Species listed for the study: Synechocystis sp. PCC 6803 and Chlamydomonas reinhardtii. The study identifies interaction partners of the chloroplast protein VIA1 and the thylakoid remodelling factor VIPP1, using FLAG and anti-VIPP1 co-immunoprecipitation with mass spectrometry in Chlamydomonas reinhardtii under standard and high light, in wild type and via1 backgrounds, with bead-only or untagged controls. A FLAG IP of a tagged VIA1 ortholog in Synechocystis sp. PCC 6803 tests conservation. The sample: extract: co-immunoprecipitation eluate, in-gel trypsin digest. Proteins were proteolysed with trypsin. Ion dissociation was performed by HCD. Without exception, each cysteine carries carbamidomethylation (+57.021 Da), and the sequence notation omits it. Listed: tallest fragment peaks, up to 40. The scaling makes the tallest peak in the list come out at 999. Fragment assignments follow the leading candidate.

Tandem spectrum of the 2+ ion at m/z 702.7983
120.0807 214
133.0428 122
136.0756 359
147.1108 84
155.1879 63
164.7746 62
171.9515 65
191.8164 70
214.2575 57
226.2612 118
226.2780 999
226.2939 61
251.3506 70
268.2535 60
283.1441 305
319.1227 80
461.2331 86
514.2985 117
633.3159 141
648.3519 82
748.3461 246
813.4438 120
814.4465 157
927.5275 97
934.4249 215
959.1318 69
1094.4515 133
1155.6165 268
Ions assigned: 147.1108 [y1], 461.2331 [y4], 633.3159 [y6], 748.3461 [y7], 934.4249 [y8], 1094.4515 [y9], 283.1441 [a2], 120.0807 [imm. F], 133.0428 [imm. C(cam)], 136.0756 [imm. Y]
Match: FYCWDTAGQEK
How sure: secure, 99%
Alternative assignments: -
Modifications: only the fixed ones | Molecular formula: C63H85N15O20S | Monoisotopic mass: 1403.5816 Da | Precursor error: +0.3 ppm | Explained intensity: 42% | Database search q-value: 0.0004 | Protein: GTP-binding nuclear protein (CHLRE_03g191050v5, A8IRX5) | Protein's organism: Chlamydomonas reinhardtii | Order taken from the database: F1-Y2, T6-A7, G8-E10